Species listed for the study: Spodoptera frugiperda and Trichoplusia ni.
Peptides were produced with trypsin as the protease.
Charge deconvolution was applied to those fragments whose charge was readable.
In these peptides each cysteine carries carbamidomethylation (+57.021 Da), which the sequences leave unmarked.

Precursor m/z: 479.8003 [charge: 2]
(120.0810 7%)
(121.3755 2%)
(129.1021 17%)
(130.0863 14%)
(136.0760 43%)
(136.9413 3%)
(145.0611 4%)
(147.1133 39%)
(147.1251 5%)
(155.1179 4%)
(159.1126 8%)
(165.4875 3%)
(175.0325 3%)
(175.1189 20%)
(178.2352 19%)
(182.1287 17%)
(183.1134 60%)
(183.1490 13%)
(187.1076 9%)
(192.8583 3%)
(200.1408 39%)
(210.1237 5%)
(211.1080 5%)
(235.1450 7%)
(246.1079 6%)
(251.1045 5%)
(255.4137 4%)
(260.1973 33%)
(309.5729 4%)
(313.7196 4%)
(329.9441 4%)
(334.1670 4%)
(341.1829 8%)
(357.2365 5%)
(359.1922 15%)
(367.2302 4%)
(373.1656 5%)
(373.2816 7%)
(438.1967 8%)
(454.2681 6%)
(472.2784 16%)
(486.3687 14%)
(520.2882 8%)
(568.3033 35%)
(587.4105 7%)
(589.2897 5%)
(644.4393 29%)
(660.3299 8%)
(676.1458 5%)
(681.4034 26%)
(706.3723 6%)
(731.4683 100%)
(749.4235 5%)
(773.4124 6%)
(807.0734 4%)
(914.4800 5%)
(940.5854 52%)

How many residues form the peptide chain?
The peptide is 9 residues long.

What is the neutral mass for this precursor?
Computed: 957.586 Da. Method: (m/z − 1.00728) × 2.

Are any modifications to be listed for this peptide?
Nope.

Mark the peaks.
[(147.1133, "y1 +K"), (260.1973, "y2 +I"), (373.2816, "y3 +I"), (486.3687, "y4 +L"), (587.4105, "y5 +T"), (644.4393, "y6 +G"), (731.4683, "y7 +S"), (129.1021, "y1-H2O"), (130.0863, "y1-NH3"), (313.7196, "y6-H2O++"), (357.2365, "y7-H2O++"), (210.1237, "b2-H2O"), (211.1080, "b2-NH3"), (200.1408, "a2"), (145.0611, "internal SG"), (159.1126, "internal VS-CO"), (187.1076, "internal VS"), (246.1079, "internal SGT"), (359.1922, "internal SGTL")]

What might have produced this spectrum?
QVSGTLIIK, 99%

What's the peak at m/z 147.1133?
What appears at m/z 147.1133 is y1, namely the last residue (K), charge 1+.

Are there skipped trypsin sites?
Zero.

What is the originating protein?
Cell adhesion molecule Dscam2 isoform X1 (LOC118265174, A0A9R0EA21, Spodoptera frugiperda), residues 300 to 308; number of other genes with the same peptide: 2.

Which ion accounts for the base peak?
m/z 731.4683 is due to y7, that is, the last 7 residues (SGTLIIK), charge 1+.